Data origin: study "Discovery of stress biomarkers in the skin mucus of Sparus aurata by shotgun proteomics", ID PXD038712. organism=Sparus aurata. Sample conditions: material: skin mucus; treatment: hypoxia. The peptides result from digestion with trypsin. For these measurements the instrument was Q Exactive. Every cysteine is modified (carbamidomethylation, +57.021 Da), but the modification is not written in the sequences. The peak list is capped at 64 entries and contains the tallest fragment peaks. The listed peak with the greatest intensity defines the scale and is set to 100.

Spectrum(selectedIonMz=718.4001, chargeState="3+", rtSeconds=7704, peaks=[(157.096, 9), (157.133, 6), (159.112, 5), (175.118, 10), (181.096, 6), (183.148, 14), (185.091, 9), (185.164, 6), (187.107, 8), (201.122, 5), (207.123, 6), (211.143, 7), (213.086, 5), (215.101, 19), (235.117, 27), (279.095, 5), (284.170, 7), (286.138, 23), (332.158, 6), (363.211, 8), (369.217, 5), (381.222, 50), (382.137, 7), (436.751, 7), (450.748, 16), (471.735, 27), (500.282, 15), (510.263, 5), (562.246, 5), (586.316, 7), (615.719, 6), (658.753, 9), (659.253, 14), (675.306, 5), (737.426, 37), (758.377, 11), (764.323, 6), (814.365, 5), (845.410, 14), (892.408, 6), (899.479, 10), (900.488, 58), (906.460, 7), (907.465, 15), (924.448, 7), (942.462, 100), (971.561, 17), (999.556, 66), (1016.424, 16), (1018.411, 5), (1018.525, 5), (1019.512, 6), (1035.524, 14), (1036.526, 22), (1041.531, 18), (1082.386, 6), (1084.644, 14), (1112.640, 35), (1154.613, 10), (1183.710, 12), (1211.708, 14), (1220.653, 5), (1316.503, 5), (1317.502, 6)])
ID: LRLPAGEYVIVPSTFEPHK
Certainty: firm, 99%
PTMs: none
Molecular formula: C101H157N25O27
Calculated mass: 2152.1681 Da
Precursor error: +4.8 ppm
Explained intensity: 70%
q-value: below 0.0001
Order not shown by the fragments: L1-E7, T14-F15, H18-K19
Annotated peaks: 284.170 (y2 +HK), 381.222 (y3 +P), 510.263 (y4 +E), 758.377 (y6 +TF), 845.410 (y7 +S), 942.462 (y8 +P), 471.735 (y8++), 1041.531 (y9 +V), 1154.613 (y10 +I), 737.426 (b7), 369.217 (b7++), 900.488 (b8 +Y), 450.748 (b8++), 999.556 (b9 +V), 500.282 (b9++), 1112.640 (b10 +I), 1211.708 (b11 +V), 363.211 (y3-H2O), 924.448 (y8-H2O), 971.561 (a9), 1084.644 (a10), 1183.710 (a11), 157.096 (int(PS-CO)), 183.148 (int(LP-CO)), 185.091 (int(PS)), 207.123 (int(PH-CO)), 211.143 (int(LP)), 235.117 (int(PH)), 286.138 (int(PST)), 562.246 (int(PSTFE))